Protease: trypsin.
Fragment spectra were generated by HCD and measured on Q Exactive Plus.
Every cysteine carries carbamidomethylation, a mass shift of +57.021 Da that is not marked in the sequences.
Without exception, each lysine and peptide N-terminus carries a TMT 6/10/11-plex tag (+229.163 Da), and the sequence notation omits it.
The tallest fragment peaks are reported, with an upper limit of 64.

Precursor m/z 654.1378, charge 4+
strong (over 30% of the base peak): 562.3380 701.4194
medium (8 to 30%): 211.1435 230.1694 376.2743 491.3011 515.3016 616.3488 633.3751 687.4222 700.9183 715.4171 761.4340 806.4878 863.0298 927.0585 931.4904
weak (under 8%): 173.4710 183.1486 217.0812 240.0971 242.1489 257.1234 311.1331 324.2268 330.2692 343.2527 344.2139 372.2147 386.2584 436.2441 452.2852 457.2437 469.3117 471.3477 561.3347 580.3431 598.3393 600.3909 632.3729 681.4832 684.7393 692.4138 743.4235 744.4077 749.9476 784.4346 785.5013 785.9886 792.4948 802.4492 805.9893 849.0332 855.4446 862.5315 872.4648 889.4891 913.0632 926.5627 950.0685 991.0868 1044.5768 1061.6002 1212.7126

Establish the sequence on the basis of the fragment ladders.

The precursor at m/z 654.1378, charge 4+, has a neutral mass of 2612.522 Da.

y ladder, starting at 19.018 for water plus a proton, read from the C-terminus:
y1 376.2743: +357.2565 = K(+229.16)
y2 491.3011: +115.0268 = D
y3 562.3380: +71.0369 = A
y4 633.3751: +71.0371 = A
y5 761.4340: +128.0589 = Q
y6 889.4891: +128.0551 = Q
y ion 1212.7126: +323.2235 = an open gap
From the last y ion to the intact peptide (MH+): 1400.82 = an open gap

b series, N-terminal end first, starting from the mass of a proton (1.007):
b1 343.2527: +342.2454 = L/I with the terminal +229.16
b3 515.3016: +172.0489 = a gap that fits D + G (order open)
b4 616.3488: +101.0472 = T
b5 715.4171: +99.0683 = V
b6 802.4492: +87.0321 = S
b7 931.4904: +129.0412 = E
b8 1044.5768: +113.0864 = L/I

From b 1044.5768, y 1212.7126 and the neutral mass: 357.25 = K(+229.16)

Together the steps give L<172.0489>TVSELK<323.2235>QQAADK, with each open stretch written as its mass. I and L are not distinguished.

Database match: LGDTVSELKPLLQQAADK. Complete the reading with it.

172.0489: GD, 172.048 by calculation
323.2235: PLL, 323.221 by calculation
Whole peptide: calculated 2612.536 Da, measured 2612.522.

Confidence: near certain, 99%
Assignments: y1 = 376.2743 | y2 = 491.3011 | y3 = 562.3380 | y4 = 633.3751 | y5 = 761.4340 | y6 = 889.4891 | y9 = 1212.7126 | y13^2 = 950.0685 | b1 = 343.2527 | b3 = 515.3016 | b4 = 616.3488 | b5 = 715.4171 | b6 = 802.4492 | b7 = 931.4904 | b8 = 1044.5768 | b9^2 = 701.4194 | b10^2 = 749.9476 | b11^2 = 806.4878 | b12^2 = 863.0298 | b13^2 = 927.0585 | b14^2 = 991.0868 | y5-H2O = 743.4235 | y5-NH3 = 744.4077 | y5-H2O^2 = 372.2147 | y6-NH3 = 872.4648 | y6-H2O^2 = 436.2441 | b4-H2O = 598.3393 | b6-H2O = 784.4346 | b9-H2O^2 = 692.4138 | a5 = 687.4222 | PL-CO internal = 183.1486 | PL internal = 211.1435 | DT internal = 217.0812 | LQ internal = 242.1489 | QQ internal = 257.1234 | PLL internal = 324.2268 | PLLQ internal = 452.2852 | LK internal = 471.3477 | PLLQQ internal = 580.3431 | ELK internal = 600.3909 | LKPL internal = 681.4832 | intact tag = 230.1694